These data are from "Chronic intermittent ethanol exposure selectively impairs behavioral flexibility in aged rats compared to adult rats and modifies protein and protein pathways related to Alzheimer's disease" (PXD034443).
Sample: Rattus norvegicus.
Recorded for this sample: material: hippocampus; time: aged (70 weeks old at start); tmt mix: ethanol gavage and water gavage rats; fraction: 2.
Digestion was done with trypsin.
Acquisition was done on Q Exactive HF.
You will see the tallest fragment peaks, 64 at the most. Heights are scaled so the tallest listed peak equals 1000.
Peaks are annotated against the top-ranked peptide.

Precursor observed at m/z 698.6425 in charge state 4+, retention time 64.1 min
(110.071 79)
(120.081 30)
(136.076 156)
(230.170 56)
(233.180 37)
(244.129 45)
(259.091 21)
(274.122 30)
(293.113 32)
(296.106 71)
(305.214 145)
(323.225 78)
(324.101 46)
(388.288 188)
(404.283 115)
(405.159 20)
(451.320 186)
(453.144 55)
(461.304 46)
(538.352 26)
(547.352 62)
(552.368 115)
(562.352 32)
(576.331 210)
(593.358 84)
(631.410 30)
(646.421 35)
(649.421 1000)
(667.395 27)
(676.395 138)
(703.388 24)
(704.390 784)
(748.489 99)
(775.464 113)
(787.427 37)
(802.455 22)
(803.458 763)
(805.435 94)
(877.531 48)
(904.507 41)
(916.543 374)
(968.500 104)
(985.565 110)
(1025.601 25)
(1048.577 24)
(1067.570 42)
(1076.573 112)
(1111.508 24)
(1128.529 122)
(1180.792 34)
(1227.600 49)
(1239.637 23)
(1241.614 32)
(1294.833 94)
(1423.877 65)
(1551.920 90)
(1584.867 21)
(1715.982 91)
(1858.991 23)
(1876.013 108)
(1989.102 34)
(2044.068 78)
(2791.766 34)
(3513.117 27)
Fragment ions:
136.076 immonium Y
259.091 int EE
274.122 int IC(cam)
293.113 int YE
296.106 int C(cam)Y-CO
305.214 tag ion
324.101 int C(cam)Y
404.283 b1
451.320 y1
453.144 int C(cam)YE
461.304 b2
547.352 int NK(tmtpro)
552.368 y2
576.331 b3
631.410 y3-H2O
646.421 int NK(tmtpro)V
649.421 y3
676.395 a4
704.390 b4
748.489 y4
775.464 a5
803.458 b5
805.435 int EENK(tmtpro)
916.543 b6
1048.577 a7
1076.573 b7
1180.792 y5
1239.637 b8
1294.833 y6
1423.877 y7
1715.982 y9
1858.991 y10-NH3
1876.013 y10
1989.102 y11
2044.068 b12
Call: (tmtpro)-VGDQVIC(cam)YEENK(tmtpro)VPTK(tmtpro) 0.99
Formula: C105[13C]21H206N24[15N]6O37S | Cleavages seen: 15 of 15 | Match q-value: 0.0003 | Protein: Translation initiation factor IF-2, mitochondrial (Mtif2, A0ABZ3NN93) | Position in protein: 708-723 | Species: Rattus norvegicus